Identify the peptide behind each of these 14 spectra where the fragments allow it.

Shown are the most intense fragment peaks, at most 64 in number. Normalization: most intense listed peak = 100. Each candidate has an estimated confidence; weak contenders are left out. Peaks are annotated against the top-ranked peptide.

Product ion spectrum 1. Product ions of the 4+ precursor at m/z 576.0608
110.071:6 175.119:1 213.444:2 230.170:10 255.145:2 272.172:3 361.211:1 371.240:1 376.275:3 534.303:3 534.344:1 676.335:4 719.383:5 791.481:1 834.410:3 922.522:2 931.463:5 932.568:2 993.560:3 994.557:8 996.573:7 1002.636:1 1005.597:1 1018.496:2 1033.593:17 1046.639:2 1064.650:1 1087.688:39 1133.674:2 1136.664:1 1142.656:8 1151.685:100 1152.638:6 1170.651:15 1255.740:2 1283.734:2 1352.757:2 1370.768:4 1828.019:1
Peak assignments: 1033.593 b5; 1170.651 b6; 230.170 whole tag; 1142.656 a6; 110.071 imm(H); 1152.638 b6-H2O; 719.383 y6; 931.463 y8; 676.335 b4; 1370.768 b8; 272.172 y2; 834.410 y7; 534.303 y4; 1352.757 b8-H2O; 1283.734 b7; 1018.496 y9; 255.145 y2-NH3; 1255.740 a7; 175.119 y1; 371.240 y3; 1005.597 a5
Candidate peptides: {"[+229.1629]-ETTDK[+229.1629]HLSPDGQYVPR": 0.99}
Formula: C95[13C]8H163N25[15N]2O32; Error: -1.1 ppm; Protein's organism: Homo sapiens; Termini: one end was not made by the enzyme

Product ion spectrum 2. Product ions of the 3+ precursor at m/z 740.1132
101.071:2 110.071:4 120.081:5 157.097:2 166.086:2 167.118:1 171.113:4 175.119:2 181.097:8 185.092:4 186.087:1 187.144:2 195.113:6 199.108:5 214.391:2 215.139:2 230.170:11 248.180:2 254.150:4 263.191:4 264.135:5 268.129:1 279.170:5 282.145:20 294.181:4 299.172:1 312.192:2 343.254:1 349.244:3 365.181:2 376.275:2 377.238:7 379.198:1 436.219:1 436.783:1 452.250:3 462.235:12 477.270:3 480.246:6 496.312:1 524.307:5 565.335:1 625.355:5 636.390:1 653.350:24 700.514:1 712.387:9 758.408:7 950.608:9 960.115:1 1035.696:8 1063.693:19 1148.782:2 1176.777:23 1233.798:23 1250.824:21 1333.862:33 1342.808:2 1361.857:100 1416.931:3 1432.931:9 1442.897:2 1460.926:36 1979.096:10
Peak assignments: 1361.857 b8; 1460.926 b9; 1333.862 a8; 1233.798 b7; 1176.777 b6; 282.145 internal PPS; 1063.693 b5; 230.170 whole tag; 1432.931 a9; 950.608 b4; 1035.696 a5; 181.097 internal PT-H2O; 758.408 y7; 480.246 internal PPSPT; 195.113 internal PP; 279.170 y2; 199.108 internal PT; 264.135 internal PPS-H2O; 120.081 imm(F); 294.181 internal VPP; 171.113 internal IG; 185.092 internal PS; 477.270 y4; 101.071 imm(Q); 1148.782 a6; 166.086 y1; 157.097 internal PS-CO; 187.144 internal TL-CO; 312.192 internal PTL; 215.139 internal TL; 186.087 internal GQ; 343.254 b1; 700.514 b2; 167.118 internal PP-CO; 299.172 internal IGQ; 379.198 internal PPSP
Candidate peptides: {"[+229.1629]-LK[+229.1629]YSIIGQVPPSPTLF": 0.99}
Formula: C101[13C]8H174N20[15N]2O26; Error: -0.0 ppm; Protein's organism: Homo sapiens; Termini: one end was not made by the enzyme

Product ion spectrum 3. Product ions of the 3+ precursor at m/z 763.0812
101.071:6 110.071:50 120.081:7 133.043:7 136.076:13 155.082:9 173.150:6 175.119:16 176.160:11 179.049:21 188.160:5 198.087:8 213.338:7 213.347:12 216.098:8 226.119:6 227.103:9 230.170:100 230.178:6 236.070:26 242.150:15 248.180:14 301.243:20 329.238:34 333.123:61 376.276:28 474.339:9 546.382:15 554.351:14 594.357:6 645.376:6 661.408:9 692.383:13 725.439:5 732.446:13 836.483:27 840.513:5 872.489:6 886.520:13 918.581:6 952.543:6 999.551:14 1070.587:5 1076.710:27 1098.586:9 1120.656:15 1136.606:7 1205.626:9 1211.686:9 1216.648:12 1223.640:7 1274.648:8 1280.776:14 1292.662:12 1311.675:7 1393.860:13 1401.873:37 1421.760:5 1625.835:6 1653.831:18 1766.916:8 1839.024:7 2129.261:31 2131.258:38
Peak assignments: 230.170 whole tag; 110.071 imm(H); 376.276 y1; 836.483 b5; 546.382 y3; 999.551 b6; 732.446 y5; 136.076 imm(Y); 1292.662 b9-H2O; 661.408 y4; 1205.626 b8-H2O; 1136.606 b7; 1223.640 b8; 1625.835 b12; 594.357 b3
Candidate peptides: {"[+229.1629]-HLNLEYHSSMIADAVK[+229.1629] selected as M+1": 0.99}
Formula: C96[13C]8H166N24[15N]2O29S; Protein's organism: Homo sapiens

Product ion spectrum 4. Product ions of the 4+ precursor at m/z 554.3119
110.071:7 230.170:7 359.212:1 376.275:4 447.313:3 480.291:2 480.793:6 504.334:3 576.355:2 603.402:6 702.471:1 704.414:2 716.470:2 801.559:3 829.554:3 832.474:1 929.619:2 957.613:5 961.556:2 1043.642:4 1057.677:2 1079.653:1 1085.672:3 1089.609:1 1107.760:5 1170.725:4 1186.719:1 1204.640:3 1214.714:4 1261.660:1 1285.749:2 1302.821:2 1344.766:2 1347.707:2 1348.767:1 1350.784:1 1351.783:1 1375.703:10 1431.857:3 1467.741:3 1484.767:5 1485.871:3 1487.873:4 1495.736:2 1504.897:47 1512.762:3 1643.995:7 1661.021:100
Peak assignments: 1375.703 b8; 230.170 whole tag; 110.071 imm(H); 603.402 y3; 1484.767 a9; 376.275 y1; 1204.640 b6; 504.334 y2; 1512.762 b9; 961.556 b4; 1347.707 a8; 1495.736 b9-NH3; 1089.609 b5; 1261.660 b7; 702.471 y4
Candidate peptides: {"[+229.1629]-C[+57.0215]VK[+229.1629]DQN[+0.9840]GNHVVQK[+229.1629]": 0.98}
Formula: C86[13C]12H163N24[15N]3O28S; Error: -0.5 ppm

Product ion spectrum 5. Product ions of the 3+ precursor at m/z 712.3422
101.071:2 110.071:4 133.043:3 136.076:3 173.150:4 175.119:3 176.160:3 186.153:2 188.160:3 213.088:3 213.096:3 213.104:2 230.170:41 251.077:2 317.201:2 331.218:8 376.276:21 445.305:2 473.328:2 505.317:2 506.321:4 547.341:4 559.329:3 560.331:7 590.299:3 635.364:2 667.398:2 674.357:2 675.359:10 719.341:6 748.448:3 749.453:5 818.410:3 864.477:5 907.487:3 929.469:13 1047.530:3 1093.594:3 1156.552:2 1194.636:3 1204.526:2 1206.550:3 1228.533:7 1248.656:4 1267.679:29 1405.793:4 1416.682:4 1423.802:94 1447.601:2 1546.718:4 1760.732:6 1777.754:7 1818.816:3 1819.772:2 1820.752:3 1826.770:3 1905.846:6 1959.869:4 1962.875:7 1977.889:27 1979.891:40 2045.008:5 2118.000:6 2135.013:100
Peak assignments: 2135.013 precursor; 230.170 whole tag; 376.276 y1; 1228.533 b9; 719.341 b5; 547.341 y3; 1416.682 y10; 907.487 y6; 590.299 b4; 1818.816 y14; 133.043 imm(C(cam)); 818.410 b6; 317.201 b1; 1204.526 y8
Candidate peptides: {"[+229.1629]-SGSEEVLC[+57.0215]DSC[+57.0215]IGNK[+229.1629] with a sodium ion in place of a proton (+21.982 Da) (unlocalised)": 0.40}

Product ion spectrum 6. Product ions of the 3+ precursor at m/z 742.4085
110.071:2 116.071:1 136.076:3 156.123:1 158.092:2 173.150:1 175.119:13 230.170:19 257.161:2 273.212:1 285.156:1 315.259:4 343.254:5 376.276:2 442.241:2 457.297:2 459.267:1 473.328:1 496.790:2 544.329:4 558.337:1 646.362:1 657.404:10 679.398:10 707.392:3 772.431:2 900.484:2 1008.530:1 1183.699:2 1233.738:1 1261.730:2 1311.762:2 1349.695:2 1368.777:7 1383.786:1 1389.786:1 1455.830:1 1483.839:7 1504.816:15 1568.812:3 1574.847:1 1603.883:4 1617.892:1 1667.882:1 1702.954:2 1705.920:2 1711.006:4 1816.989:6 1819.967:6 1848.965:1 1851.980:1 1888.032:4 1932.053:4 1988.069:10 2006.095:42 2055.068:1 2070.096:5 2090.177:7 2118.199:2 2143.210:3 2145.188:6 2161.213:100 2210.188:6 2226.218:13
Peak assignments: 230.170 whole tag; 1504.816 b9-CH4SO; 175.119 y1; 657.404 y6; 679.398 a4; 1816.989 b12-CH4SO; 343.254 b1; 1603.883 b10-CH4SO; 315.259 a1; 1888.032 b13-CH4SO; 544.329 b3; 1568.812 b9; 707.392 b4; 136.076 imm(Y); 457.297 b2; 900.484 y8; 1702.954 b11-CH4SO; 1261.730 b7-CH4SO; 158.092 y1-NH3; 442.241 y4-NH3; 772.431 y7; 257.161 y2-NH3; 558.337 y5; 1667.882 b10; 459.267 y4; 1389.786 b8-CH4SO; 1617.892 y12-CH4SO
Candidate peptides: {"[+229.1629]-LNSYM[+15.9949]NK[+229.1629]QDVVNAVR": 0.99}
Formula: C90[13C]8H163N25[15N]2O29S; Error: -0.1 ppm; Protein's organism: Homo sapiens; Termini: one end was not made by the enzyme

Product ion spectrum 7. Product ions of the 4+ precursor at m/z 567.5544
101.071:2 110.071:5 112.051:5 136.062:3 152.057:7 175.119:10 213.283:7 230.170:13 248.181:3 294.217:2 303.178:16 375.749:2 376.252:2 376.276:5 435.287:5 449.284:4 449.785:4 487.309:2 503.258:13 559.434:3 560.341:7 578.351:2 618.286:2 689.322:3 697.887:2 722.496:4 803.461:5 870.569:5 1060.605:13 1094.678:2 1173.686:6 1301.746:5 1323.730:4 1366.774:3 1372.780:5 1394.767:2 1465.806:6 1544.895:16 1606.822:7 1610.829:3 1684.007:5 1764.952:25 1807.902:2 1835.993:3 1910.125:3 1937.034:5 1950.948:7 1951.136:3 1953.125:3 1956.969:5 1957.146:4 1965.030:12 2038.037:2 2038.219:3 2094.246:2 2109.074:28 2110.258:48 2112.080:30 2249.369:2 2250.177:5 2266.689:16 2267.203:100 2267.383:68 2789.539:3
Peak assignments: -
Candidate peptides: no peptide assigned

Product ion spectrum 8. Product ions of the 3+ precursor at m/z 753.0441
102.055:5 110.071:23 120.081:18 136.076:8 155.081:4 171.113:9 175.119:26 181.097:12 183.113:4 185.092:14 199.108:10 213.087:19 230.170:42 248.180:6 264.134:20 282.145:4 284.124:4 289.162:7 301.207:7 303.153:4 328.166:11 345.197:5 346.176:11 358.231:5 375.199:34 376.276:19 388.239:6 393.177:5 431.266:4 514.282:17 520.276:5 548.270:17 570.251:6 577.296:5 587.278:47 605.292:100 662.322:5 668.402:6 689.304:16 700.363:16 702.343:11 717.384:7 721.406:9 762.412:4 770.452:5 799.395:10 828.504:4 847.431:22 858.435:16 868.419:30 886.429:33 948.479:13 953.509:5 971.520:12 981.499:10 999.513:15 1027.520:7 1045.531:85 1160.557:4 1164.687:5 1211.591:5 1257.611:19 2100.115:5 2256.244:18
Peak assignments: 605.292 b4; 1045.531 y9; 587.278 y5; 230.170 whole tag; 375.199 y3; 886.429 b7; 868.419 b7-H2O; 175.119 y1; 847.431 y7; 264.134 internal PPS-H2O; 213.087 internal PD; 1257.611 y11; 120.081 imm(F); 548.270 b3; 858.435 a7; 700.363 y6; 999.513 b8; 185.092 internal PS; 948.479 y8; 971.520 a8; 181.097 internal PT-H2O; 702.343 b5; 346.176 internal PTF; 328.166 internal PTF-H2O; 799.395 b6; 199.108 internal PT; 981.499 b8-H2O; 171.113 internal PT-CO; 301.207 b1; 1027.520 y9-H2O; 570.251 y5-NH3; 388.239 b2; 577.296 a4; 1211.591 b10; 102.055 imm(E); 520.276 a3; 155.081 internal GP; 284.124 internal PDA; 282.145 internal PPS; 1160.557 y10
Candidate peptides: {"[+229.1629]-ASC[+57.0215]GPPSLPDPTFLPDAER selected as M+1": 0.99}
Formula: C96[13C]4H155N24[15N]O32S; Protein's organism: Homo sapiens

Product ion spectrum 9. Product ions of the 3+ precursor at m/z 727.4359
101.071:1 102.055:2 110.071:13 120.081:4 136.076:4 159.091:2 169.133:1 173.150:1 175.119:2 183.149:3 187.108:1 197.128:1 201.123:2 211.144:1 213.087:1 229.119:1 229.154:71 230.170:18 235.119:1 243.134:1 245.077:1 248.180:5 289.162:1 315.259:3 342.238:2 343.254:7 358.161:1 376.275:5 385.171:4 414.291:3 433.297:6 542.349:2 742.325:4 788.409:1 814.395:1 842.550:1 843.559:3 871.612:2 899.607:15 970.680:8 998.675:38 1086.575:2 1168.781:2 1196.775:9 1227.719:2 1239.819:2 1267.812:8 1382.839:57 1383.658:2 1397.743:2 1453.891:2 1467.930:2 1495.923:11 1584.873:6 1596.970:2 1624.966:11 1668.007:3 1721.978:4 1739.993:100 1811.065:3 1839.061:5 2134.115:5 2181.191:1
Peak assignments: 1739.993 b12; 229.154 y2; 1382.839 b9; 998.675 b5; 230.170 whole tag; 899.607 b4; 1624.966 b11; 1495.923 b10; 1196.775 b7; 970.680 a5; 1267.812 b8; 343.254 b1; 1839.061 b13; 1721.978 b12-H2O; 385.171 internal PTAD; 315.259 a1; 1811.065 a13; 414.291 b2; 102.055 imm(E); 542.349 b3; 201.123 internal DL-CO; 871.612 a4; 1168.781 a7; 1239.819 a8; 342.238 y3; 1596.970 a11; 1467.930 a10; 169.133 internal VP-CO; 358.161 internal DLE; 197.128 internal VP; 101.071 imm(Q); 245.077 internal ED; 243.134 internal LE; 229.119 internal DL; 211.144 y2-H2O
Candidate peptides: {"[+229.1629]-LAQK[+229.1629]VPTADLEDVLPL": 0.99}
Formula: C94[13C]8H172N20[15N]2O29; Error: -0.5 ppm; Protein's organism: Homo sapiens; Termini: one end was not made by the enzyme

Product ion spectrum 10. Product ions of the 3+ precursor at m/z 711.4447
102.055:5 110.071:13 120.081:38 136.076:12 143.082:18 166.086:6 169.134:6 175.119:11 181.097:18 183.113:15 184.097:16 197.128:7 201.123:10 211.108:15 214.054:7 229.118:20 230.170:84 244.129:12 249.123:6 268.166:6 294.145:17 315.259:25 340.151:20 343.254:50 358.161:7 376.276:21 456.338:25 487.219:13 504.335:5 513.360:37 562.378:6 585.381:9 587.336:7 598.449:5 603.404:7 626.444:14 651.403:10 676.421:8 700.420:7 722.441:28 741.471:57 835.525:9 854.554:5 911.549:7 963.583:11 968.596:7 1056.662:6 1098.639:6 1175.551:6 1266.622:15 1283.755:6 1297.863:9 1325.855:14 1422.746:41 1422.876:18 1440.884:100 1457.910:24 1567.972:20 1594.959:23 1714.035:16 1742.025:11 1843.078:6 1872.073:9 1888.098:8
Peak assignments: 230.170 whole tag; 741.471 y12++; 722.441 b6; 376.276 y1; 963.583 b8; 651.403 b5; 585.381 y9++; 835.525 b7; 676.421 y4; 562.378 y3; 1056.662 y8
Candidate peptides: {"[+229.1629]-PVGPAALQLPVALNSVK[+229.1629]": 0.99}
Formula: C93[13C]8H172N22[15N]2O25; Error: -0.6 ppm; Protein's organism: Homo sapiens

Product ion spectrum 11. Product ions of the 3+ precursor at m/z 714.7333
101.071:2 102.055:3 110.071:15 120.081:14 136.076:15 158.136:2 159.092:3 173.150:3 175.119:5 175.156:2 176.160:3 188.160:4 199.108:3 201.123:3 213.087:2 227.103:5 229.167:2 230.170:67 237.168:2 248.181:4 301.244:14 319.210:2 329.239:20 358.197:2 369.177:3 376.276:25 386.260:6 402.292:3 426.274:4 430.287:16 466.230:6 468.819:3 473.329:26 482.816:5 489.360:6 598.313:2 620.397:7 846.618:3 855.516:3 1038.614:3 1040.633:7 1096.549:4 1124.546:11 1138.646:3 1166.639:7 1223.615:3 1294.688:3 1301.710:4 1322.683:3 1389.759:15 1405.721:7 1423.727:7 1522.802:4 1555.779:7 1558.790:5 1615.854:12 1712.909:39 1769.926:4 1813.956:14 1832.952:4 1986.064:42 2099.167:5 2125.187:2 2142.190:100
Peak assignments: 2142.190 precursor; 230.170 whole tag; 1712.909 y13; 473.329 y2; 376.276 y1; 329.239 b1; 430.287 b2; 1389.759 y10; 136.076 imm(Y); 1813.956 y14; 301.244 a1; 120.081 imm(F); 1615.854 y12; 1124.546 b8; 1405.721 b11-H2O; 1423.727 b11; 620.397 y3; 227.103 internal PE; 1522.802 b12; 1096.549 a8; 1223.615 b9; 1294.688 a10; 201.123 internal VT; 402.292 a2; 199.108 internal TP; 1322.683 b10; 102.055 imm(E); 237.168 y2++
Candidate peptides: {"[+229.1629]-VTPPEGYEVVTVFPK[+229.1629] and a sodium ion in place of a proton (+21.982 Da), position not fixed by the fragments": 0.90}
Protein's organism: Homo sapiens

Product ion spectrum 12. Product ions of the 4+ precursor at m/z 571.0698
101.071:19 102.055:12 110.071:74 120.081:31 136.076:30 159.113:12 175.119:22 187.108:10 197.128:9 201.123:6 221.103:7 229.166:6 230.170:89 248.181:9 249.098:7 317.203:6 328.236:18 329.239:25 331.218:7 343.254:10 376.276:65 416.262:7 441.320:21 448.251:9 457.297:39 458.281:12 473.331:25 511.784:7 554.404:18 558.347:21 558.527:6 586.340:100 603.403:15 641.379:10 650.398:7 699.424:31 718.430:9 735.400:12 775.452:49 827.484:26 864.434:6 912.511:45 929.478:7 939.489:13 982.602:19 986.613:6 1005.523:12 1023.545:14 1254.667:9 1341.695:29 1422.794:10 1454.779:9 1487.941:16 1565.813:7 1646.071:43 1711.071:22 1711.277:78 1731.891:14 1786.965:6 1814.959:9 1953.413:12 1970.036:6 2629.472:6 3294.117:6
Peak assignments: 586.340 b3; 230.170 whole tag; 110.071 imm(H); 376.276 y1; 775.452 y5; 912.511 y6; 457.297 b2; 699.424 b4; 1341.695 y10; 827.484 b5; 329.239 b1; 558.347 a3; 101.071 imm(Q); 603.403 y3; 1023.545 y7-NH3; 159.113 internal SV-CO; 187.108 internal SV; 1254.667 y9; 718.430 y4; 1454.779 y11; 511.784 y7-H2O++; 1565.813 y12-NH3; 201.123 internal IS
Candidate peptides: {"[+229.1629]-VQQ[+0.9840]LQISVDQHGDNLK[+229.1629]": 0.65, "[+229.1629]-VQ[+0.9840]QLQISVDQHGDNLK[+229.1629]": 0.35}
Protein's organism: Homo sapiens

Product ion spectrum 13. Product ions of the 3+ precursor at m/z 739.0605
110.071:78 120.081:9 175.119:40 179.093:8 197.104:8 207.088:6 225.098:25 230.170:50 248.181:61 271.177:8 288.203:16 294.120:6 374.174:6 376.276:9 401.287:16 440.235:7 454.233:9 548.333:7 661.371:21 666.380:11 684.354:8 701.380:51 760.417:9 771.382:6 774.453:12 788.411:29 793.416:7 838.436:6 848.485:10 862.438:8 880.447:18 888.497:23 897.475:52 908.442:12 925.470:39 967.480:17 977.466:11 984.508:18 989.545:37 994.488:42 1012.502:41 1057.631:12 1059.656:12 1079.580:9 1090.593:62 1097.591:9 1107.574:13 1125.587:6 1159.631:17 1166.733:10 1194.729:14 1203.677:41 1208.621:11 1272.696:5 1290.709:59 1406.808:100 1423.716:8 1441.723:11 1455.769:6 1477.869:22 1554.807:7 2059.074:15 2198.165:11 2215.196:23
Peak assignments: 110.071 imm(H); 1090.593 y9; 1290.709 y11; 897.475 a6; 701.380 b4; 230.170 whole tag; 994.488 b7-H2O; 1203.677 y10; 1012.502 b7; 175.119 y1; 925.470 b6; 989.545 y8; 788.411 b5; 225.098 internal SH; 888.497 y7; 661.371 y5; 984.508 a7; 288.203 y2; 401.287 y3; 1107.574 b8-H2O; 908.442 b6-NH3; 774.453 y6; 1441.723 b11; 1208.621 b9-H2O; 1097.591 a8; 454.233 b6-H2O++; 760.417 a5; 271.177 y2-NH3; 1423.716 b11-H2O; 197.104 internal SH-CO; 684.354 b4-NH3; 1554.807 b12; 1125.587 b8; 771.382 b5-NH3; 374.174 internal IME; 207.088 internal SH-H2O; 1272.696 y11-H2O
Candidate peptides: {"NNK[+229.1629]DSHSLTTNIMEILR": 0.99}
Formula: C90[13C]4H160N27[15N]O31S; Error: -1.5 ppm; Protein's organism: Homo sapiens

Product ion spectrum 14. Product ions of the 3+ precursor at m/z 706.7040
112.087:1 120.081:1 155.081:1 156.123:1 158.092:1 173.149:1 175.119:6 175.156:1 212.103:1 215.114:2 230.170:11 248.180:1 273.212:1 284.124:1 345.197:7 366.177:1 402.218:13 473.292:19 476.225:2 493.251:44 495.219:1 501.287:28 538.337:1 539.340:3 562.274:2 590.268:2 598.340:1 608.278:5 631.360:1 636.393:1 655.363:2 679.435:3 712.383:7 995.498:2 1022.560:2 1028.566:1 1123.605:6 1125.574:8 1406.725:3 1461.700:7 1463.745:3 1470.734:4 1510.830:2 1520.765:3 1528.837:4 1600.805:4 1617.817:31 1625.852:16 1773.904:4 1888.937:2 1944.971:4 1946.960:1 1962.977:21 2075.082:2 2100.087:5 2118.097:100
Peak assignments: 2118.097 precursor; 493.251 y5; 1617.817 y15; 501.287 b3; 473.292 a3; 1625.852 b13; 402.218 b2; 230.170 whole tag; 345.197 b1; 712.383 b6; 1123.605 y9; 175.119 y1; 608.278 y6; 1773.904 y17; 1600.805 y15-NH3; 1406.725 y12; 1463.745 y13; 1520.765 y14; 655.363 b5; 1510.830 b12; 1022.560 y8; 476.225 y5-NH3; 995.498 b9; 215.114 y2-NH3; 158.092 y1-NH3; 212.103 internal PGG; 631.360 internal TGK[+229.1629]N[+0.9840]; 495.219 internal PGGPGE; 155.081 internal PG; 120.081 imm(F); 284.124 internal PGE; 598.340 b4; 112.087 imm(R-NH3); 366.177 internal PGGPG
Candidate peptides: {"[+229.1629]-DGVPGGPGETGK[+229.1629]N[+0.9840]GGFGR": 0.99}
Formula: C85[13C]8H146N24[15N]2O30; Error: -0.3 ppm; Protein's organism: Homo sapiens

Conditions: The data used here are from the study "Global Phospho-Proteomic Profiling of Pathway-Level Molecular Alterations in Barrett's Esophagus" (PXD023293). Organism(s): Homo sapiens. Proteolysis was carried out with trypsin. Source instrument: Q Exactive HF-X. The peak lists were processed by MaxQuant, which moves fragments of known charge to their 1+ m/z.